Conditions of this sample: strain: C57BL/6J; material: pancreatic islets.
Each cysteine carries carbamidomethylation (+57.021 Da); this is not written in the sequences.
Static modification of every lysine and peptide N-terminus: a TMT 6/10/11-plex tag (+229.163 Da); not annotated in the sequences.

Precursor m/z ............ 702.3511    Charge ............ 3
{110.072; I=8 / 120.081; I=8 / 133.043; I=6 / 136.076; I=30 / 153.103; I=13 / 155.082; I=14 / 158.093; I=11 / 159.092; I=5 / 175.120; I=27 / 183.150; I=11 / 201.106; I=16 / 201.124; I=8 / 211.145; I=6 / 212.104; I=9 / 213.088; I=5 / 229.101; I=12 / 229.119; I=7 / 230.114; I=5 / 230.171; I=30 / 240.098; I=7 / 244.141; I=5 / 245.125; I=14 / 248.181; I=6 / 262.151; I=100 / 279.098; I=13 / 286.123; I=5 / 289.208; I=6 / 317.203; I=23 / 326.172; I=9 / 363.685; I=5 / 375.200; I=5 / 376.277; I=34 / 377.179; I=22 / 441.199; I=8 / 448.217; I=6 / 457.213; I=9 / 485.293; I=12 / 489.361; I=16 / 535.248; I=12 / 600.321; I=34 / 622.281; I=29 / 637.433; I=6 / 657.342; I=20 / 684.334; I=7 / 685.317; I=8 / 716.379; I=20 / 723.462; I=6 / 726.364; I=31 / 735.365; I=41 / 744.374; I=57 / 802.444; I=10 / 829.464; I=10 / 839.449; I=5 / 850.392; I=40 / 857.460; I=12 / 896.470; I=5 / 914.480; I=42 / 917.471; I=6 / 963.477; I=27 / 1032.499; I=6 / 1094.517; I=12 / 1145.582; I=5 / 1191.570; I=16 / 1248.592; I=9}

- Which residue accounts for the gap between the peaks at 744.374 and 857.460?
  Peak-to-peak difference 113.086; matches leucine or isoleucine (L/I), residue mass 113.084.

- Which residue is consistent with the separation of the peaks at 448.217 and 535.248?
  The observed gap, 87.031, agrees with the residue mass of serine (S), 87.032.

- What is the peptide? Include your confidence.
  SPAN(+0.98)GSLGPMLN(+0.98)LSSGESR
Probability correct: 0.99
Other contenders: nothing close

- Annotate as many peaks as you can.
  155.082 -> GP internal, 158.093 -> y(1)-NH3, 175.120 -> y(1), 201.106 -> PM-CO internal, 201.124 -> SL internal, 229.101 -> PM internal, 229.119 -> LN(+0.98) internal, 230.171 -> tag ion, 244.141 -> y(2)-H2O, 245.125 -> y(2)-NH3, 262.151 -> y(2), 286.123 -> GPM internal, 289.208 -> a(1), 317.203 -> b(1), 448.217 -> y(4), 457.213 -> PMLN(+0.98) internal, 485.293 -> b(3), 535.248 -> y(5), 600.321 -> b(4), 622.281 -> y(6), 657.342 -> b(5), 716.379 -> a(6), 726.364 -> b(6)-H2O, 735.365 -> y(7), 744.374 -> b(6), 829.464 -> a(7), 839.449 -> b(7)-H2O, 850.392 -> y(8), 857.460 -> b(7), 896.470 -> b(8)-H2O, 914.480 -> b(8), 963.477 -> y(9), 1094.517 -> y(10), 1191.570 -> y(11), 1248.592 -> y(12)

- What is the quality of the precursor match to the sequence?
  The error is +0.3 ppm relative to the theoretical m/z of 702.3509.

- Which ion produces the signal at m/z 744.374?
  The ion b(6) accounts for m/z 744.374: the first 6 residues (SPANGS), charge 1+.

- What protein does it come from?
  ATP-binding cassette sub-family A member 2 (Abca2, P41234), residues 1546 to 1564.